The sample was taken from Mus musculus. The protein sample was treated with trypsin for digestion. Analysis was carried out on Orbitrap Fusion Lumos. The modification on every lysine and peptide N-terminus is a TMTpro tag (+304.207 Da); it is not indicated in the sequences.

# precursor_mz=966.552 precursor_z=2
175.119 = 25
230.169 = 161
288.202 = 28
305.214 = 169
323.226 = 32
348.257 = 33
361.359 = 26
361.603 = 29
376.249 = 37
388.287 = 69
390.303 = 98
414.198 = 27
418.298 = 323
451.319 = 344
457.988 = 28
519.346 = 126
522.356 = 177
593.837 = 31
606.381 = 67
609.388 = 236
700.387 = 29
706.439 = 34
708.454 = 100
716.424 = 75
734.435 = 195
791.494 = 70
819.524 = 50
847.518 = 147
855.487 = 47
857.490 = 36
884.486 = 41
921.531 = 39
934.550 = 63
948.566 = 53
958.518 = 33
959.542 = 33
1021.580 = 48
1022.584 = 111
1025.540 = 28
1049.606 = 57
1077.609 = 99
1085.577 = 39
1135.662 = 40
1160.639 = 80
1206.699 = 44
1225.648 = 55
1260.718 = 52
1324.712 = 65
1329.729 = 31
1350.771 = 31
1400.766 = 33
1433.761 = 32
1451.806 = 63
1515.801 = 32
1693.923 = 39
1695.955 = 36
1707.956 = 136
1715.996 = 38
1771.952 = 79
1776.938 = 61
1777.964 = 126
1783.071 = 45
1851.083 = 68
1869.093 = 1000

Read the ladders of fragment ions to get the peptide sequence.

The precursor sits at m/z 966.552 with charge 2+, so the neutral mass is 1931.089 Da.

The y series is read from the C-terminus and starts from water plus a proton (19.018):
y1 451.319: +432.301 = K(+304.21)
y2 522.356: +71.037 = A
y3 609.388: +87.032 = S
y4 708.454: +99.066 = V
y5 855.487: +147.033 = M(+15.99)
y7 1085.577: +230.090 = possibly E + T, or M + V
What is left from the last y ion to MH+: 846.52 = residues left unassigned

b ions, from the N-terminus, starting at a proton (1.007):
b1 418.298: +417.291 = L/I with the terminal +304.21
b2 519.346: +101.048 = T
b3 606.381: +87.035 = S
b4 734.435: +128.054 = Q
b5 847.518: +113.083 = L/I
b6 948.566: +101.048 = T
b7 1077.609: +129.043 = E

The matched peptide is LTSQITEM[+15.9949]VSAK, calculated mass 1931.089 Da. Caveat: nothing in these steps tells L from I.

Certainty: 0.99
Explained peaks:
451.319: y1
522.356: y2
609.388: y3
708.454: y4
855.487: y5
1085.577: y7
418.298: b1
519.346: b2
606.381: b3
734.435: b4
847.518: b5
948.566: b6
1077.609: b7
791.494: y5-CH4SO
1021.580: y7-CH4SO
716.424: b4-H2O
1160.639: b8-CH4SO
390.303: a1
706.439: a4
819.524: a5
934.550: precursor-CH4SO(2+)
305.214: cleaved tag